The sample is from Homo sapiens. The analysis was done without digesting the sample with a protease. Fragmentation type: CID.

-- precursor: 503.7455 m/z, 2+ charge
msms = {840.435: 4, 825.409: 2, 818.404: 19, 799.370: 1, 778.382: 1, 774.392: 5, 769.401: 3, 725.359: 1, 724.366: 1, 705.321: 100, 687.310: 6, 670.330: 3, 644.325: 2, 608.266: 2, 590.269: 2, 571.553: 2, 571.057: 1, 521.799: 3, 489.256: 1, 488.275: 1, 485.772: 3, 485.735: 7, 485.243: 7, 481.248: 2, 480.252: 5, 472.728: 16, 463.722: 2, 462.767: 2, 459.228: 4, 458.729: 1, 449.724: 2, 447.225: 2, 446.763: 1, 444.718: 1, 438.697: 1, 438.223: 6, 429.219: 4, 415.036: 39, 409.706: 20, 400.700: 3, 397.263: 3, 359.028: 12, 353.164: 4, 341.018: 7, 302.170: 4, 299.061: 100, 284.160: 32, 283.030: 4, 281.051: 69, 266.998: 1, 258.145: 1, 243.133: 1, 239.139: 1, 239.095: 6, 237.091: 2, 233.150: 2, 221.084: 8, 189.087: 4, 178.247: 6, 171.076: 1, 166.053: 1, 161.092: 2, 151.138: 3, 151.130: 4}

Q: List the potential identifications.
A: TSLPTSHTY
Match confidence: almost certain
Runners-up: nothing close

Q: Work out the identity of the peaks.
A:
a2	161.09
b2-H2O	171.08
b2	189.09
b3-H2O	284.16
b3	302.17
y6²⁺	353.16
y7-H2O²⁺	400.70
y7²⁺	409.71
y5	608.27
y6-H2O	687.31
y6	705.32
b7	724.37
y7	818.40
b8	825.41